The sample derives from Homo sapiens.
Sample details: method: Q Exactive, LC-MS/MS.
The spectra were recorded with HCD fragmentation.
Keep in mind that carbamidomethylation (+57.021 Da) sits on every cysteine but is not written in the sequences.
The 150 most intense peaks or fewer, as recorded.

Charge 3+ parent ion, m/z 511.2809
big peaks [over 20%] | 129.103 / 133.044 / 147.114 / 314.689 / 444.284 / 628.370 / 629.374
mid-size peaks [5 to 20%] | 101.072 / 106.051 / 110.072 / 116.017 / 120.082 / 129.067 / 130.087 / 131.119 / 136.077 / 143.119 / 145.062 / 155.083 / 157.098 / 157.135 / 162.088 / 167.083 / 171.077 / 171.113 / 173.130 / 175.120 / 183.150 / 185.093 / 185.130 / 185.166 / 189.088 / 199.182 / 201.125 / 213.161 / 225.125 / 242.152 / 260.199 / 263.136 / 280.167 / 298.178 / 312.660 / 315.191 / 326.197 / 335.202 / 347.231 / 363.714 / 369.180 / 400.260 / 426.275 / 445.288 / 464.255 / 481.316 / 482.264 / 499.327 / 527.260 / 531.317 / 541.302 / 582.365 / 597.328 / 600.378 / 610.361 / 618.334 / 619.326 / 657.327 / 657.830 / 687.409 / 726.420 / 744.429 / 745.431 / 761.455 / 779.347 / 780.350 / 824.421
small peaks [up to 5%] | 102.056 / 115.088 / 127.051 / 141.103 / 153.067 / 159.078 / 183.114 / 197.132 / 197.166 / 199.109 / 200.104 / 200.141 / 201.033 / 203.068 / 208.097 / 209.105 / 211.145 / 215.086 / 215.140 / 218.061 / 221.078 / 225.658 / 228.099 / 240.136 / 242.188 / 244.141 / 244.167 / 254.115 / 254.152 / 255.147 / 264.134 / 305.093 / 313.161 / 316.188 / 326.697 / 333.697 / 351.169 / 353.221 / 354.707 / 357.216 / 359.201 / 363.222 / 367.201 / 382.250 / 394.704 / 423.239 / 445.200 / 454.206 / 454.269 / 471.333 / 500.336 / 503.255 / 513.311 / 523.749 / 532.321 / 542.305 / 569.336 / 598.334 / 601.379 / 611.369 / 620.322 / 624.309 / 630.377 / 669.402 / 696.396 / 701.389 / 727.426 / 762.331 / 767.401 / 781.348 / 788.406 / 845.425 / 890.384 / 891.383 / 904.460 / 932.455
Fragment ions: y1 +K 147.11, y2 +L 260.20, y3 +S 347.23, y4 +P 444.28, y5 +S 531.32, y6 +P 628.37, y6^2 314.69, y7 +C 788.41, y7^2 394.70, y8 +G 845.43, y9 +S 932.46, b2 +KI 242.19, b4 +GT 400.26, b5 +V 499.33, b6 +T 600.38, b7 +S 687.41, b8 +G 744.43, b9 +C 904.46, y1-H2O 129.10, y1-NH3 130.09, y4-H2O 426.28, y5-H2O 513.31, y6-H2O 610.36, b3-H2O^2 141.10, b4-H2O 382.25, b5-H2O 481.32, b6-H2O 582.37, b7-H2O 669.40, b7-H2O^2 335.20, b8-H2O 726.42, b8-H2O^2 363.71, a5 471.33, int. PSL-H2O 280.17, int. PSL 298.18, int. SGC 305.09, int. PSPS 369.18, int. PSPSL 482.26, imm. C(cam) 133.04, y6^2 M+1 315.19, y4 M+1 445.29, y5 M+1 532.32, b6 M+1 601.38, y6-H2O M+1 611.37, y6 M+1 629.37, y6 M+2 630.38, b8-H2O M+1 727.43, b8 M+1 745.43
Peptide call: KIGTVTSGCPSPSLK (very high)
PTMs: only the fixed ones; Formula: C65H114N18O22S; Bonds covered: 12 of 14; Taxon: Homo sapiens; Precursor neutral mass: 1530.821 Da